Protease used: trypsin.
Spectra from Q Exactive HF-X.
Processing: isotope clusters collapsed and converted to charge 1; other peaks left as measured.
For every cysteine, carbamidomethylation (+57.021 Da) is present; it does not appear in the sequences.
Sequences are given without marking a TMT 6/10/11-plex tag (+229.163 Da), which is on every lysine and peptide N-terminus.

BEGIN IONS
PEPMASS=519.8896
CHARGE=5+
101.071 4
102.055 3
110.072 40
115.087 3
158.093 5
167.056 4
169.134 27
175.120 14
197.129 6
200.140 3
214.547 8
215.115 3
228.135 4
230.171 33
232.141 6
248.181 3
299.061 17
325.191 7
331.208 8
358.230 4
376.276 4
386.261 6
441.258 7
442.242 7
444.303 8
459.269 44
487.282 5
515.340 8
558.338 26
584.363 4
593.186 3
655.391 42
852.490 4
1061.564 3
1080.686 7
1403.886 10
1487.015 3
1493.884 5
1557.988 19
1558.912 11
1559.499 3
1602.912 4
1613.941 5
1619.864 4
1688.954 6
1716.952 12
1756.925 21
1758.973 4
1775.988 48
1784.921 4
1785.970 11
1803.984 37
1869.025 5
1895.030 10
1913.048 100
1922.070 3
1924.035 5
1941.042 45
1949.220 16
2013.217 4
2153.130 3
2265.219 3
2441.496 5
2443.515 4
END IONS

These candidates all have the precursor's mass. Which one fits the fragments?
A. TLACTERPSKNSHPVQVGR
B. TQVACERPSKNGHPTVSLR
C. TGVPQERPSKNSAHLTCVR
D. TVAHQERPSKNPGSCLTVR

Best fit: A

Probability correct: 0.99
Peaks accounted for: 101.071 -> Q immonium | 102.055 -> E immonium | 110.072 -> H immonium | 158.093 -> y1-NH3 | 169.134 -> int PV-CO | 175.120 -> y1 | 197.129 -> int PV | 200.140 -> int VQ-CO | 215.115 -> y2-NH3 | 228.135 -> int VQ | 230.171 -> whole tag | 232.141 -> y2 | 325.191 -> int PVQ | 331.208 -> y3 | 441.258 -> y4-H2O | 442.242 -> y4-NH3 | 444.303 -> b2 | 459.269 -> y4 | 515.340 -> b3 | 558.338 -> y5 | 655.391 -> y6 | 1061.564 -> b7 | 1602.912 -> b10 | 1688.954 -> a11 | 1716.952 -> b11 | 1775.988 -> a12 | 1785.970 -> b12-H2O | 1803.984 -> b12 | 1913.048 -> a13 | 1941.042 -> b13 | 2265.219 -> b16